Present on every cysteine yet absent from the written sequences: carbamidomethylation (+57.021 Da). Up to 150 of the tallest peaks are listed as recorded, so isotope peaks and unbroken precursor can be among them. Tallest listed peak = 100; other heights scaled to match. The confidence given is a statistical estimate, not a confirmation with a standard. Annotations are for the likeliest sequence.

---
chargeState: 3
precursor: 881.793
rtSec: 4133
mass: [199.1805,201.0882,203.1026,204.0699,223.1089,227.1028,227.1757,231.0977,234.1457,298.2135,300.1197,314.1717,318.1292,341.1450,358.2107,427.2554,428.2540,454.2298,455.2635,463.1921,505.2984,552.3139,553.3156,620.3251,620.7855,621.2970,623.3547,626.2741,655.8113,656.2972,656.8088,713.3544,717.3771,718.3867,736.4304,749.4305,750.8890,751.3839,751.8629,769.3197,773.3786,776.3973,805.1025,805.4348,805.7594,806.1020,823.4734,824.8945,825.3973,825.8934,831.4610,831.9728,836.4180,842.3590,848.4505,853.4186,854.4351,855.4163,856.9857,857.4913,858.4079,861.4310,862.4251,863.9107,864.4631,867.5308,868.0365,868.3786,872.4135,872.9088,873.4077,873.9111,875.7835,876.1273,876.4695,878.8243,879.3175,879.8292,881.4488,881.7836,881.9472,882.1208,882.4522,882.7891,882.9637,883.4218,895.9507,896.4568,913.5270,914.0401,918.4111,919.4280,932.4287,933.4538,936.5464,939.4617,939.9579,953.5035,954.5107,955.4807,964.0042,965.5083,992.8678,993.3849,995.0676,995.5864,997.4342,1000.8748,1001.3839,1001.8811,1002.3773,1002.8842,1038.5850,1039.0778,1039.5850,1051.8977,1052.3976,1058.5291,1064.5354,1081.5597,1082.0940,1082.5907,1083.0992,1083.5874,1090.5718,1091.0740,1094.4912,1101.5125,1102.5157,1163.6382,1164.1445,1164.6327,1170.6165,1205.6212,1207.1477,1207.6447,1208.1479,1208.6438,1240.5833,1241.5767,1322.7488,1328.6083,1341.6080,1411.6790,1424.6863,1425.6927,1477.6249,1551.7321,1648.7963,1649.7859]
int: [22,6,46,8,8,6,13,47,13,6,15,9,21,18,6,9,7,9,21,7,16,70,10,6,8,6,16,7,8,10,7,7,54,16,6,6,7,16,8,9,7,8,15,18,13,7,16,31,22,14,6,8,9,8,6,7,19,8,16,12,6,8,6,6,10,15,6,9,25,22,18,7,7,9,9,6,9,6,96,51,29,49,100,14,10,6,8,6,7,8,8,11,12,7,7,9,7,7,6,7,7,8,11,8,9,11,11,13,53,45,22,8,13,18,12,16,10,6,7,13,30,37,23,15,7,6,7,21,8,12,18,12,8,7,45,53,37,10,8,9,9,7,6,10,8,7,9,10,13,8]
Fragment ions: 203.1026 a2, 231.0977 b2, 234.1457 y2, 300.1197 b3-H2O, 318.1292 b3, 505.2984 y5, 620.3251 y6, 717.3771 y7, 718.3867 y7 isotope, 805.1025 y21³⁺, 805.4348 y21³⁺ isotope, 836.4180 y8-H2O, 854.4351 y8, 856.9857 y15²⁺, 857.4913 y15²⁺ isotope, 875.7835 prec-H2O³⁺, 913.5270 y16²⁺, 953.5035 y9, 954.5107 y9 isotope, 955.4807 b16-NH3²⁺, 964.0042 b16²⁺, 995.0676 y17²⁺, 1038.5850 y18²⁺, 1039.0778 y18²⁺ isotope, 1039.5850 y18²⁺ 2nd isotope, 1064.5354 y10-NH3, 1081.5597 y10, 1082.0940 y19²⁺, 1082.5907 y19²⁺ isotope, 1083.0992 y19²⁺ 2nd isotope, 1163.6382 y20²⁺, 1164.1445 y20²⁺ isotope, 1205.6212 b21²⁺, 1207.1477 y21²⁺, 1207.6447 y21²⁺ isotope, 1208.1479 y21²⁺ 2nd isotope, 1208.6438 y21²⁺ 3rd isotope, 1322.7488 y12
Best candidate: TESYSSYIYKVLKQVHPDTGISK - 99%
Mods: none
Calculated monoisotopic mass: 2642.3592 Da
Matched intensity: 32%
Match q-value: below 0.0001
Protein's organism: Ectocarpus siliculosus
Neutral mass: 2642.357 Da
Residues the ladder does not order: T1-E2, Y9-V11, L12-K13, T19-I21, S22-K23

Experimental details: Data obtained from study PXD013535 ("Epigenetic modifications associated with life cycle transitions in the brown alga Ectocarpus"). The sample material stems from Ectocarpus siliculosus. Sample conditions: strain: Ec32; material: histones from isolated nuclei; extract: acid-extracted histones, SDS-PAGE gel band, protease digest. Enzyme used for proteolysis: trypsin. MS2 spectra: HCD, acquired on Q Exactive HF-X.